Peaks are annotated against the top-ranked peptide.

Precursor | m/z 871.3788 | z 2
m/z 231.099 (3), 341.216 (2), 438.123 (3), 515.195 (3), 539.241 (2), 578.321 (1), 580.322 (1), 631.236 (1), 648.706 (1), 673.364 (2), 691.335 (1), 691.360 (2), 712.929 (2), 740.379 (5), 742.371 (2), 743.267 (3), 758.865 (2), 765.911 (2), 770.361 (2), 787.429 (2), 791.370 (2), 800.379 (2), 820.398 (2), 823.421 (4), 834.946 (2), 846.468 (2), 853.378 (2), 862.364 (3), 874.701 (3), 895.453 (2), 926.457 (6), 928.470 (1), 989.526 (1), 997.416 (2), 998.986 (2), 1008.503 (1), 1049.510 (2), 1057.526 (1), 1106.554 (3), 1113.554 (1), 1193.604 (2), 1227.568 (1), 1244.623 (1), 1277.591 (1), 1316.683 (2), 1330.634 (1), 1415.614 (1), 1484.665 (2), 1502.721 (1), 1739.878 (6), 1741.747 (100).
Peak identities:
ion	m/z
y5	740.379
y6	926.457
y8	1227.568
y11	1484.665
y12 2+	791.370
b5	515.195
precursor-H2O 2+	862.364
precursor	1741.747
Possible identities:
1. C[Carbamidomethyl]PAGEDWWYMGK[hydroxyisobutyryl]R | uncertain
Observed mass: 1740.743 Da

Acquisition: Organism: Mus musculus. Sample conditions: material: kidney. The peptides come from proteins digested with trypsin. The mass spectrometer was timsTOF Pro. Processing: isotope clusters collapsed and converted to charge 1; other peaks left as measured.